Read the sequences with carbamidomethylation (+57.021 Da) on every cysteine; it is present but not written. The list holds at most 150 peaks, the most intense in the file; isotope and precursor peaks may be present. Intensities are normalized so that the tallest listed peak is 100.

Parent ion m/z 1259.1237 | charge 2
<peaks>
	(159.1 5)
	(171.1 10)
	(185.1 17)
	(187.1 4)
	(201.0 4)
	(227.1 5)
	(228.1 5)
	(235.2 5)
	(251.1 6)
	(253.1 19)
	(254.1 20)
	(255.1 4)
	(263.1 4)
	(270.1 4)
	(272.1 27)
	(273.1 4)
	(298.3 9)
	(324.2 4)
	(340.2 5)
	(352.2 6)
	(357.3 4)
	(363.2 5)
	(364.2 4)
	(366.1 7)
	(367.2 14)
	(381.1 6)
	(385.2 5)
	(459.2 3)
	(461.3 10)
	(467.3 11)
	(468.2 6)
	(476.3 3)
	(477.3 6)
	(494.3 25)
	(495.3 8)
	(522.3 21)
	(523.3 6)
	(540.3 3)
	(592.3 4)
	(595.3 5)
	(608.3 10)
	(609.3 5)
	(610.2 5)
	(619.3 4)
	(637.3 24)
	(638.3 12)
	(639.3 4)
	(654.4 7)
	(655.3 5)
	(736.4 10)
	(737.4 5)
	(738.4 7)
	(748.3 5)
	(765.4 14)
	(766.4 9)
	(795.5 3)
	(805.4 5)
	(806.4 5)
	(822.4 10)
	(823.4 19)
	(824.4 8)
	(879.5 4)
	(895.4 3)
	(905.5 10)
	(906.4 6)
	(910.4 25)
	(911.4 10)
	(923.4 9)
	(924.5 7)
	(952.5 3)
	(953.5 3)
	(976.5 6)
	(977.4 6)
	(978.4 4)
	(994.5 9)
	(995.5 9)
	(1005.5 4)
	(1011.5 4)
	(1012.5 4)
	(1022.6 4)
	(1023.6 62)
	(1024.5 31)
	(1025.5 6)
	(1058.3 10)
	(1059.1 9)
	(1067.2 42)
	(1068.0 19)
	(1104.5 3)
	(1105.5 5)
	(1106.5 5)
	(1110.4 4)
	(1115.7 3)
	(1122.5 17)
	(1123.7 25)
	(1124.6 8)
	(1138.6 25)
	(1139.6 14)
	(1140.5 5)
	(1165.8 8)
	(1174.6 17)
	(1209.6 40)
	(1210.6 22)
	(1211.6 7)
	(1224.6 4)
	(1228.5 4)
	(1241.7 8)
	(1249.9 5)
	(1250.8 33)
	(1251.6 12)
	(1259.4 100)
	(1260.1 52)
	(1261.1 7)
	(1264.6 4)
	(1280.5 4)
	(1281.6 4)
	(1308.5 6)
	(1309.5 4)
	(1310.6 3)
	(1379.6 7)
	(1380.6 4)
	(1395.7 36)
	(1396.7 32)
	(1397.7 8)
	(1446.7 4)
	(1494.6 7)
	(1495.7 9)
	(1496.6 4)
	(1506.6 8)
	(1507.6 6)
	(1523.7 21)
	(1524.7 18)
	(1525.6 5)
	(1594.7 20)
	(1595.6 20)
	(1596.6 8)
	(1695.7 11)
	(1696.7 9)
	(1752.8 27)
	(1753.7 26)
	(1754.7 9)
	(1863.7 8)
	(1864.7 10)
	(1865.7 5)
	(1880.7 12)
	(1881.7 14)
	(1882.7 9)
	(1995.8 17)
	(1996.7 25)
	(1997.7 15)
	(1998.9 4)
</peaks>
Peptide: AVTLHDQGTAQWADLSSQFYLR(+10) [secure]
Modified residues: a heavy SILAC label on R22 | Elemental formula: C106[13C]6H167N27[15N]4O35 | Theoretical neutral mass: 2516.2324 Da | Cleavages seen: 20 of 21 | Protein match: Ubiquitin-like modifier-activating enzyme 1 (UBA1, P22314)
Ions assigned: y8 at 1023.6, y18^2 at 1067.2, y10 at 1209.6, y11 at 1395.7, y11 13C at 1396.7, y8 13C at 1024.5, b3 at 272.1, y15 at 1752.8, y15 13C at 1753.7, y19^2 at 1123.7, a5 at 494.3, y9 at 1138.6, y7 at 910.4, y17 13C at 1996.7, b6 at 637.3, y10 13C at 1210.6, b5 at 522.3, y12 at 1523.7, y13 13C at 1595.6, b3-H2O at 254.1, y13 at 1594.7, y6 at 823.4, y12 13C at 1524.7, y17 at 1995.8, y1 at 185.1, b11 at 1122.5, b7 at 765.4, b4-H2O at 367.2, y9 13C at 1139.6, b6 13C at 638.3, y14 at 1695.7, b2 at 171.1, y3 at 461.3, y7 13C at 911.4, b8 at 822.4, b9-H2O at 905.5, y4 at 608.3, y5 at 736.4, b7 13C at 766.4, y14 13C at 1696.7, b10 at 994.5, b9 at 923.4, y2 at 298.3, y6 13C at 824.4, y12-NH3 at 1506.6, b14 at 1494.6, b13 at 1379.6, b5 13C at 523.3, b12 at 1308.5, b10-NH3 at 977.4, y12-NH3 13C at 1507.6, b10-H2O at 976.5, b11-NH3 at 1105.5, b4 at 385.2, imm. W at 159.1, b7-NH3 at 748.3, b13 13C at 1380.6, a12 at 1280.5, y8-H2O at 1005.5, b6-H2O at 619.3, b20^2 at 1110.4, a4 at 357.3, b12 13C at 1309.5, b10-NH3 13C at 978.4, a9 at 895.4, b11-H2O at 1104.5

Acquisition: The sample analysed here came from Homo sapiens. Instrument = Orbitrap Fusion. Low-resolution MS/MS; allow 0.5 m/z on fragment masses.